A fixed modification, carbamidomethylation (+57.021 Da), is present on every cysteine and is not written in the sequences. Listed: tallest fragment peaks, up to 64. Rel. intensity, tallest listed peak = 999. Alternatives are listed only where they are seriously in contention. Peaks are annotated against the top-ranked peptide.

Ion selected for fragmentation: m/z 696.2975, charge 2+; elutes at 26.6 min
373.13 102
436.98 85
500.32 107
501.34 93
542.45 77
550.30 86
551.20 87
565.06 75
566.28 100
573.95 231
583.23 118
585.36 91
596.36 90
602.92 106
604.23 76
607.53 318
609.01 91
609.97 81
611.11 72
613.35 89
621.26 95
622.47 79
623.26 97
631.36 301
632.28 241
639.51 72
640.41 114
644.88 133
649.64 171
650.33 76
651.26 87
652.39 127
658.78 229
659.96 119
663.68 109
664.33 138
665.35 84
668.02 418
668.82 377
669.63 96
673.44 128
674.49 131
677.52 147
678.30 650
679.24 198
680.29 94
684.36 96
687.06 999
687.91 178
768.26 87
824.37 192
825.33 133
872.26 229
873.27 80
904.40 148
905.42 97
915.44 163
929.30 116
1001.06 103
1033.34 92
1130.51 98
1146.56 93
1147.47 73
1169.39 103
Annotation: 915.44 is y8, 1130.51 is y10, 573.95 is b5, 824.37 is b7, 1169.39 is b10, 687.06 is p-H2O²⁺
Peptide: TCSQPLHEDTFG
Estimated probability: 99%
PTMs: only the fixed ones
Intensity explained: 18%
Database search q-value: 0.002
Measured neutral mass: 1390.580 Da

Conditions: Synthetic tryptic peptides representing human proteins were made in pools of about 1,000 peptides and measured by LC-MS/MS. Runs differ by peptide pool and by fragmentation method (HCD, CID, ETD, EThCD), to build a spectral library for deep-learning spectrum prediction. Sample details: run type: standard; material: synthetic tryptic peptide pool. Measured on Orbitrap Fusion ETD (CID). Fragments were measured at unit resolution, so match them within 0.5 m/z. Source: synthetic peptides.